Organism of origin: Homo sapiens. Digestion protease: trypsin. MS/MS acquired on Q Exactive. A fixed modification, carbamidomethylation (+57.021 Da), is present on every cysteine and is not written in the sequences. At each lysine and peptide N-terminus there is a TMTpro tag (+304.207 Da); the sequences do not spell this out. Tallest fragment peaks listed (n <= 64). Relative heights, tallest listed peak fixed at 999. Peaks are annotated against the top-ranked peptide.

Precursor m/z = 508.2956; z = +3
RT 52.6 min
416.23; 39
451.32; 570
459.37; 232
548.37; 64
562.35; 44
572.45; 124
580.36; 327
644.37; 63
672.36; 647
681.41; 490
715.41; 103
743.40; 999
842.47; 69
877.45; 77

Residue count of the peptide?
8 amino acid residues.

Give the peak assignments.
451.32: y1+ | 562.35: y2-H2O+ | 580.36: y2+ | 644.37: a3+ | 672.36: b3+ | 681.41: y3+ | 715.41: a4+ | 743.40: b4+ | 842.47: b5+

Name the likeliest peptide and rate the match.
* GYFAVTEK [99%]

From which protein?
Protein flightless-1 homolog (FLII, Q13045), residues 1174 to 1181.

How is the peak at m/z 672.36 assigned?
The ion at m/z 672.36 is b3+, corresponding to the first 3 residues (GYF), charge 1+.

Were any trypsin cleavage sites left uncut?
Count: 0.

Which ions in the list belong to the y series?
y1, y2 and y3.